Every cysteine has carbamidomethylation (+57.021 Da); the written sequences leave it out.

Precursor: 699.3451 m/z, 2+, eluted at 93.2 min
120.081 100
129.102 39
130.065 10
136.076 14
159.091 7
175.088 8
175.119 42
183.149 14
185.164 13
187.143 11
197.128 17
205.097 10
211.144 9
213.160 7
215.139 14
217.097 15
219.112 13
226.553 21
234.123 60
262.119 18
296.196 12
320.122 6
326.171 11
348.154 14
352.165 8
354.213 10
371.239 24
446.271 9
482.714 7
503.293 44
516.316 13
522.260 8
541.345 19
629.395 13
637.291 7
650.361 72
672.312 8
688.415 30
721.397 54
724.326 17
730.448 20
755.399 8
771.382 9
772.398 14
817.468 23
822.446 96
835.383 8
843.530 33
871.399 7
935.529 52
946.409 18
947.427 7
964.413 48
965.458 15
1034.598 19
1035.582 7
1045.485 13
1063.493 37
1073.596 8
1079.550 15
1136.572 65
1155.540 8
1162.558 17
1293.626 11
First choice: NFGDFEFGLPVR (confidence 99%)
Molecular formula: C66H92N16O18 | Calculated mass: 1396.6776 Da | Error: -1.4 ppm | Protein: endopeptidase La (Ferpe_1974, H9UES9) | Protein positions: 564-575 | Taxon: Fervidobacterium pennivorans | Specificity: one end was not made by the enzyme | Order taken from the database: N1-F2, D4-E6, G8-L9, P10-V11
Peaks accounted for:
| m/z | ion |
|---|---|
| 120.081 | Imm-F |
| 175.119 | y1 |
| 234.123 | a2 |
| 262.119 | b2 |
| 320.122 | int. FGD |
| 354.213 | y3-NH3 |
| 371.239 | y3 |
| 541.345 | y5 |
| 688.415 | y6 |
| 1079.550 | y9 |
| 1136.572 | y10 |

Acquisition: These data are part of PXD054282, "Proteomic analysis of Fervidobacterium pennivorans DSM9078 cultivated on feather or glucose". The sample was prepared from Fervidobacterium pennivorans DSM 9078. Recorded for this sample: strain: DSM 9078; genome: CP003260. Proteins were cut into peptides with trypsin. The experiment used Orbitrap Exploris 480 as its mass spectrometer.